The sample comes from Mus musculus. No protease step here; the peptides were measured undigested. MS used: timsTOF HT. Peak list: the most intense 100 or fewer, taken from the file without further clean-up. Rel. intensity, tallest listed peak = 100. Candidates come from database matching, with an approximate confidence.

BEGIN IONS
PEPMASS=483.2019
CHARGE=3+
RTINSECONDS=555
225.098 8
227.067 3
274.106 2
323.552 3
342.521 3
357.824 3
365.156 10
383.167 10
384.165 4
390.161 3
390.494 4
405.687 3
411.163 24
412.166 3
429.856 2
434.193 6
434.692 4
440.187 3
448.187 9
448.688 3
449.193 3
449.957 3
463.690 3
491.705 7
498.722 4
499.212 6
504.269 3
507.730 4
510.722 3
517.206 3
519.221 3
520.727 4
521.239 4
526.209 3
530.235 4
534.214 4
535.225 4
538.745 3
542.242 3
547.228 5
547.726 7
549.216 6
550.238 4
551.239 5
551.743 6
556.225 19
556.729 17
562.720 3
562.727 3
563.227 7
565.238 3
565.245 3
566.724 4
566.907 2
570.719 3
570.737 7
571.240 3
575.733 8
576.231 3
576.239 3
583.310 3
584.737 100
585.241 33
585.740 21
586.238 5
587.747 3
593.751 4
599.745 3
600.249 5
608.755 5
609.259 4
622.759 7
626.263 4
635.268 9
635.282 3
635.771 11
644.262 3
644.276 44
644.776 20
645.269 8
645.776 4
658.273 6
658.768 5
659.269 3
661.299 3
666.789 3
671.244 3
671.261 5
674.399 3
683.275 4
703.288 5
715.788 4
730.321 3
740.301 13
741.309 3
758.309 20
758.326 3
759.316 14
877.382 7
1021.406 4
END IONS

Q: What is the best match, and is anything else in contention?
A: ADSHPSYHTDGFN (99%)

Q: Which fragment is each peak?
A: 519.22 y_9(2+) | 587.75 y_10(2+) | 274.11 b_3 | 411.16 b_4 | 758.31 b_7 | 448.19 b_8(2+) | 498.72 b_9(2+) | 556.23 b_10(2+) | 584.74 b_11(2+) | 658.27 b_12(2+) | 535.23 y_5-H2O | 622.76 y_11-NH3(2+) | 740.30 b_7-H2O | 547.23 b_10-H2O(2+) | 575.73 b_11-H2O(2+) | 383.17 a_4 | 730.32 a_7 | 517.21 YHTD internal | 412.17 b_4 13C | 448.69 b_8(2+) 13C | 449.19 b_8(2+) 13C2 | 547.73 b_10-H2O(2+) 13C | 556.73 b_10(2+) 13C | 576.23 b_11-H2O(2+) 13C | 576.24 b_11-H2O(2+) 13C | 585.24 b_11(2+) 13C | 585.74 b_11(2+) 13C2 | 586.24 b_11(2+) 13C3 | 658.77 b_12(2+) 13C | 659.27 b_12(2+) 13C2 | 741.31 b_7-H2O 13C | 759.32 b_7 13C